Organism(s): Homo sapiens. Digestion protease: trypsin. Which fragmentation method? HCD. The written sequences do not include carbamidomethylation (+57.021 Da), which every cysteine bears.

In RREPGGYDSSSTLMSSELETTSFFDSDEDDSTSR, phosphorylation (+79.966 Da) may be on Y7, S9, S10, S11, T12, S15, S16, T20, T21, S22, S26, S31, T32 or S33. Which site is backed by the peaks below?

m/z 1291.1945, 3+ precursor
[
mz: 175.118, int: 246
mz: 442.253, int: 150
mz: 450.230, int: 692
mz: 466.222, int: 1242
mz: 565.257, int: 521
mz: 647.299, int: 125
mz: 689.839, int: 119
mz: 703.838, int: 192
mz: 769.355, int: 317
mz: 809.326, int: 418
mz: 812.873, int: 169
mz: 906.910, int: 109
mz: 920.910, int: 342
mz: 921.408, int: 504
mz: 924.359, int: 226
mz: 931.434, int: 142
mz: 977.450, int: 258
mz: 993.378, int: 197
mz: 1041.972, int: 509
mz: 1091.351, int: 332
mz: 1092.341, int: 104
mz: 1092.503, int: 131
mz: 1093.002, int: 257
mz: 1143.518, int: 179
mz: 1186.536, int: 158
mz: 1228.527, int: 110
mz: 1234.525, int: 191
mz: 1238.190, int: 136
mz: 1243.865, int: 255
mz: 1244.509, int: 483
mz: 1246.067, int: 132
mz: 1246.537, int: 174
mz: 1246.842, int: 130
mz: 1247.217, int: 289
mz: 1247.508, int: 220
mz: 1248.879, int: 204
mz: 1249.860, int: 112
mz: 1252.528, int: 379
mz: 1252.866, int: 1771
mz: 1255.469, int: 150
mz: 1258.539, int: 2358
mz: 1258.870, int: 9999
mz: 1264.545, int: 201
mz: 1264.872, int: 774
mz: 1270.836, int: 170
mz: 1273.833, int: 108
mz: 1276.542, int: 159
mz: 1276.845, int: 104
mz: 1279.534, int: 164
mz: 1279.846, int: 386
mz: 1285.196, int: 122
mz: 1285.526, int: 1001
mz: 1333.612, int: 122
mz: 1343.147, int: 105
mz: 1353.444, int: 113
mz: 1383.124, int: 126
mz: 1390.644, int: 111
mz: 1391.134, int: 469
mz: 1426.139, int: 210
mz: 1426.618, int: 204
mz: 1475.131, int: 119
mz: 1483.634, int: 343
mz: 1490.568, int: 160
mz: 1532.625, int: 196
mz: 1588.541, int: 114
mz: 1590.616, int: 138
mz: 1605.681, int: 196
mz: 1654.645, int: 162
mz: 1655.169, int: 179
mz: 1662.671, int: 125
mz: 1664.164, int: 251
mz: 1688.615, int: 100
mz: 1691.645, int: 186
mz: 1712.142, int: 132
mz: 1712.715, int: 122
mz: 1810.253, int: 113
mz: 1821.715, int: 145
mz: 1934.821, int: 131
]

S26 is the modified position, so the peptide reads RREPGGYDSSSTLMSSELETTSFFDS(+79.97)DEDDSTSR. The ion evidence from y9 at 1091.351, b22++ at 1186.536 and b25++ at 1391.134 matches a modified S26 and not a modification on S22. S26 fits y9 at 1091.351, b22++ at 1186.536 and b25++ at 1391.134; the alternative, T21, fails to. S26, not S31, is consistent with y4 at 450.230, y5 at 565.257 and y7 at 809.326.

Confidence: confident
Peak identities: 175.118 -> y1 | 450.230 -> y4 | 565.257 -> y5 | 809.326 -> y7 | 924.359 -> y8 | 1091.351 -> y9 | 1353.444 -> y11 | 442.253 -> b3 | 931.434 -> b8 | 466.222 -> b8++ | 647.299 -> b12++ | 703.838 -> b13++ | 769.355 -> b14++ | 812.873 -> b15++ | 920.910 -> b17++ | 977.450 -> b18++ | 1041.972 -> b19++ | 1092.503 -> b20++ | 1186.536 -> b22++ | 1333.612 -> b24++ | 1391.134 -> b25++ | 993.378 -> y9-H3PO4 | 1255.469 -> y11-H3PO4 | 1590.616 -> y14-H3PO4 | 1691.645 -> y15-H3PO4 | 1276.542 -> b12-NH3 | 1662.671 -> b30-H3PO4++ | 1258.539 -> parent-H3PO4+++ | 1285.196 -> parent-H2O+++ | 1285.526 -> parent-NH3+++ | 921.408 -> b17++ isotope | 1093.002 -> b20++ isotope | 1258.870 -> parent-H3PO4+++ isotope